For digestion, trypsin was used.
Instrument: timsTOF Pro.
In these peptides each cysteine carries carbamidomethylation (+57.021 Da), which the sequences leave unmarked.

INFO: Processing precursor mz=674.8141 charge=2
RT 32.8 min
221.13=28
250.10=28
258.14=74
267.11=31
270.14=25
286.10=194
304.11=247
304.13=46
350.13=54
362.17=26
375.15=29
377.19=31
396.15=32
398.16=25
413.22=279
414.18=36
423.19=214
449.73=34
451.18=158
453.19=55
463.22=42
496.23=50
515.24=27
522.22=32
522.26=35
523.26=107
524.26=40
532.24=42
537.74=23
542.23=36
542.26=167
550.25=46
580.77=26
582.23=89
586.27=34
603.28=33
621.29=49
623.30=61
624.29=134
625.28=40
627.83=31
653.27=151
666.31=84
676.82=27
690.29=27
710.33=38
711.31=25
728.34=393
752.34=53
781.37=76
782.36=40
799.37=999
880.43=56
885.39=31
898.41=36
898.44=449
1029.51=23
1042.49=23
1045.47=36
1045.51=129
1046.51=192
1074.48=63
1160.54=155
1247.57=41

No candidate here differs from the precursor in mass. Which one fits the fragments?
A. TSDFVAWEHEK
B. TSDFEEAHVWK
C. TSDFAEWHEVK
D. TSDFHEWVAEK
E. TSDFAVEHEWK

Answer: A
Matched b and y ions stand at 16 for A, 10 for B, 11 for C, 10 for D and 13 for E.

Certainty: very strong, 99%
Marked peaks: 258.14 -> y2-H2O+ | 267.11 -> int EH | 286.10 -> b3-H2O+ | 304.11 -> b3+ | 350.13 -> int SDF | 362.17 -> int DFV | 396.15 -> int EHE | 413.22 -> y3+ | 423.19 -> a4+ | 449.73 -> y7++ | 451.18 -> b4+ | 453.19 -> int WEH | 522.26 -> a5+ | 523.26 -> y8++ | 532.24 -> b5-H2O+ | 542.26 -> y4+ | 550.25 -> b5+ | 580.77 -> y9++ | 582.23 -> int WEHE | 603.28 -> b6-H2O+ | 621.29 -> b6+ | 624.29 -> y10++ | 710.33 -> y5-H2O+ | 711.31 -> y5-NH3+ | 728.34 -> y5+ | 781.37 -> y6-H2O+ | 782.36 -> y6-NH3+ | 799.37 -> y6+ | 880.43 -> y7-H2O+ | 898.44 -> y7+ | 1045.51 -> y8+ | 1160.54 -> y9+ | 1247.57 -> y10+